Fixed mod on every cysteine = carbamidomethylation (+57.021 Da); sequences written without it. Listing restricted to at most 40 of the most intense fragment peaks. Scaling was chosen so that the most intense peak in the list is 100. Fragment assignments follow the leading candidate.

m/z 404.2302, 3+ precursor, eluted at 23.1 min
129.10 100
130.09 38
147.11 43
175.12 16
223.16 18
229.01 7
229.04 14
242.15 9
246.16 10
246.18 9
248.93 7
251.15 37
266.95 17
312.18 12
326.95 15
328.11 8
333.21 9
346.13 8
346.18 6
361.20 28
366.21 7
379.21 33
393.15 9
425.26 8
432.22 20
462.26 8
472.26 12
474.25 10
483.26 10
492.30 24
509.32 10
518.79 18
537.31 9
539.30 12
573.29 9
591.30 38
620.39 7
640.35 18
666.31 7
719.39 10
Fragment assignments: 147.11 y(1) +K, 246.18 y(2) +V, 333.21 y(3) +S, 462.26 y(4) +E, 591.30 y(5) +E, 719.39 y(6) +K, 537.31 y(9)++ +LQL, 251.15 b(2) +HL, 379.21 b(3) +Q, 492.30 b(4) +L, 620.39 b(5) +K, 483.26 b(8)++ +EES, 129.10 y(1)-H2O, 130.09 y(1)-NH3, 573.29 y(5)-H2O, 472.26 y(8)-NH3++, 361.20 b(3)-H2O, 366.21 b(6)-H2O++, 474.25 b(8)-H2O++, 223.16 a(2), 242.15 internal LQ
Peptide call: HLQLKEESVK (99%)
PTMs: none | Chemical formula: C53H91N15O17 | Calculated monoisotopic mass: 1209.6717 Da | Intensity explained: 68% | Bonds covered: 9 of 9 | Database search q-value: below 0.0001 | Organism: Homo sapiens

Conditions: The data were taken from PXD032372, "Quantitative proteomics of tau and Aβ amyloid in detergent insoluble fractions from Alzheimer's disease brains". Organism of origin: Homo sapiens. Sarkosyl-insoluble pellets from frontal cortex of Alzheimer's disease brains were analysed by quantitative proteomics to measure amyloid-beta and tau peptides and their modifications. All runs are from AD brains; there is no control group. Conditions of this sample: material: frontal cortex; clinical group: Alzheimer's disease. Proteins were subjected to digestion with trypsin. The instrument was Orbitrap Eclipse, and the fragmentation method was HCD.